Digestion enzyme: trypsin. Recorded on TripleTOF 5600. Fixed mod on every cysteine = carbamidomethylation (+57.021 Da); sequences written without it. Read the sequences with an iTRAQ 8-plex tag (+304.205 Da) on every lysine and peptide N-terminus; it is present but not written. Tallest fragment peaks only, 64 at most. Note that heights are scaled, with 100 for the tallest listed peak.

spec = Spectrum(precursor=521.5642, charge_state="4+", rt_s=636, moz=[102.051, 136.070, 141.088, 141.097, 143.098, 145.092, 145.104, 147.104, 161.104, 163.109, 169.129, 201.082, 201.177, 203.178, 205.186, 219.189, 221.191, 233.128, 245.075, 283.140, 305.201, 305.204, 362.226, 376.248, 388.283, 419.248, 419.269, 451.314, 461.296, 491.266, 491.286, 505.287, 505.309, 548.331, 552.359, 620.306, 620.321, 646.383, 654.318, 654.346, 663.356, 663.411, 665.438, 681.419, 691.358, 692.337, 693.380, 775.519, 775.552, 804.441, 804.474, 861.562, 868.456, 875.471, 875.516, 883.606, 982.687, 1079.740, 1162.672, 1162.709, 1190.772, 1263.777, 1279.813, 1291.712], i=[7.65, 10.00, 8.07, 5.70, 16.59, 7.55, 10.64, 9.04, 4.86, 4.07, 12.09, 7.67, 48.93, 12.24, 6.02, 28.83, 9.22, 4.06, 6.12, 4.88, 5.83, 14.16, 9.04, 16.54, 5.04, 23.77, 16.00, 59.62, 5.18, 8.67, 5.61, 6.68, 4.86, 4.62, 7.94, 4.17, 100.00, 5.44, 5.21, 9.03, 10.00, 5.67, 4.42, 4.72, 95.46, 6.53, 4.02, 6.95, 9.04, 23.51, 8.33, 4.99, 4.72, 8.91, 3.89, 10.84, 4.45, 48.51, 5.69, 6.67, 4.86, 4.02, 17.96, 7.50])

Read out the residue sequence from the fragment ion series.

The precursor ion (m/z 521.5642, charge 4+) has a neutral mass of 2082.228 Da.

For the y series, read from the C-terminus and start from water plus a proton (19.018):
y1 451.314: +432.296 = K(+304.21)
y2 883.606: +432.292 = K(+304.21)
y3 982.687: +99.081 = V
y4 1079.740: +97.053 = P
y6 1279.813: +200.073 = a gap (could be A + E, in either order)
Delta mass, final y ion to intact peptide (MH+): 803.42 = residues left unassigned

b series read N-terminus first; origin at a proton (1.007):
b1 376.248: +375.241 = A with the terminal +304.21
b2 505.287: +129.039 = E
b3 620.321: +115.034 = D
b4 691.358: +71.037 = A
b5 804.441: +113.083 = L/I
b6 875.471: +71.030 = A

Given the precursor mass, the b ion at 875.471 and the y ion at 1079.740 break bonds that are 129.03 apart: E

The spectrum is assigned to AEDALAEPVKK, calculated mass 2082.245 Da. Telling L from I takes more than these masses.

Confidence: 0.99
Labelled peaks: 245.075 -> int. ED, 376.248 -> b1, 451.314 -> y1, 505.287 -> b2, 620.321 -> b3, 663.356 -> a4, 691.358 -> b4, 804.441 -> b5, 875.471 -> b6, 883.606 -> y2, 982.687 -> y3, 1079.740 -> y4, 1190.772 -> y5-H2O, 1279.813 -> y6